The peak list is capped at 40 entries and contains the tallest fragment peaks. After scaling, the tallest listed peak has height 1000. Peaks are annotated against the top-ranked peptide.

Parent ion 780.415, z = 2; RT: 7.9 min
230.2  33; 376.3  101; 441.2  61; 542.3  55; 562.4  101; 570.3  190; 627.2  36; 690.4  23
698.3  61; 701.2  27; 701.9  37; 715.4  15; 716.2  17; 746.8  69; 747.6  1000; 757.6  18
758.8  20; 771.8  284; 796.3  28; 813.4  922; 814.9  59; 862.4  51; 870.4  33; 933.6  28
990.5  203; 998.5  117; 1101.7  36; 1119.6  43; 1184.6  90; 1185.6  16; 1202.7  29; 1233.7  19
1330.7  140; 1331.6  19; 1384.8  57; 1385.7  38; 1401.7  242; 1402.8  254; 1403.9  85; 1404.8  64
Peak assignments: 376.3 = y1 | 562.4 = y2 | 690.4 = y3 | 747.6 = y4 | 862.4 = y5 | 933.6 = y6 | 990.5 = y7 | 1119.6 = y8 | 441.2 = b2 | 570.3 = b3 | 627.2 = b4 | 698.3 = b5 | 813.4 = b6 | 870.4 = b7 | 998.5 = b8 | 1184.6 = b9 | 1101.7 = y8-H2O | 796.3 = b6-NH3 | 542.3 = a3 | 1185.6 = b9 isotope
Likeliest peptide: (+229.16)-PNEGADGQWK(+229.16)
Confidence: 99%
Molecular formula: C63[13C]8H108N16[15N]2O21
Intensity explained: 68%
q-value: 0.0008
Protein match: SERPINE1 mRNA-binding protein 1 (SERBP1, Q8NC51)
Protein positions: 311-320
Taxon: Homo sapiens
Order not fixed by the main ion series: P1-N2

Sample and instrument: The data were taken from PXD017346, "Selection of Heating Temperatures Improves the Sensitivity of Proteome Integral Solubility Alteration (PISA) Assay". The sample was obtained from Homo sapiens. Sample details: material: cell line lysate. enzyme=trypsin. Fragmentation was carried out by CID, with Orbitrap Fusion as the instrument. Fragment masses are of low resolution, good to about 0.5 m/z.